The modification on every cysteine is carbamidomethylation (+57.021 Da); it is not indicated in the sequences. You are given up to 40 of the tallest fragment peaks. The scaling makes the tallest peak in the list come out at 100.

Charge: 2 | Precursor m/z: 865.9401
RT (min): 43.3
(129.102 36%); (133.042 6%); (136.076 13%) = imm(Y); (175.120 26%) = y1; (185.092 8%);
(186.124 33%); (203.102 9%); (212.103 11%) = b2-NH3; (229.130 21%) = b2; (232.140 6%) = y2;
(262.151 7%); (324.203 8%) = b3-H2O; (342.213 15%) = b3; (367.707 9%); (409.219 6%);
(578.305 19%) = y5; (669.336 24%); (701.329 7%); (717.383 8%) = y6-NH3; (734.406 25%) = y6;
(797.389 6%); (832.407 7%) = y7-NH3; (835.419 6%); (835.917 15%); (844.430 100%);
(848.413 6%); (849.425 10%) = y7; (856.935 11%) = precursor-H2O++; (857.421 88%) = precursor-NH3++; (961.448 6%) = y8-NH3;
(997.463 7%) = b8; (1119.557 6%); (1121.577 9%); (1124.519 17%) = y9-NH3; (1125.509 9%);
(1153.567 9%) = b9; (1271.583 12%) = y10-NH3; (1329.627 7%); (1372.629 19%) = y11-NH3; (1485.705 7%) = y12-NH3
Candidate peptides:
#1 (+43.01)-GKITFYEDRAFQGR (0.65)
#2 GK(+43.01)ITFYEDRAFQGR (0.25)
Measured neutral mass: 1729.866 Da

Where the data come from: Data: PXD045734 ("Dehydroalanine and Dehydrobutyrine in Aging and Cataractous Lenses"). The sample derives from Homo sapiens. The sample: material: lens fiber cells; extract: urea-insoluble fraction; lens region: outer nucleus. Cleavage enzyme: trypsin. How were the spectra acquired? On Q Exactive, using HCD.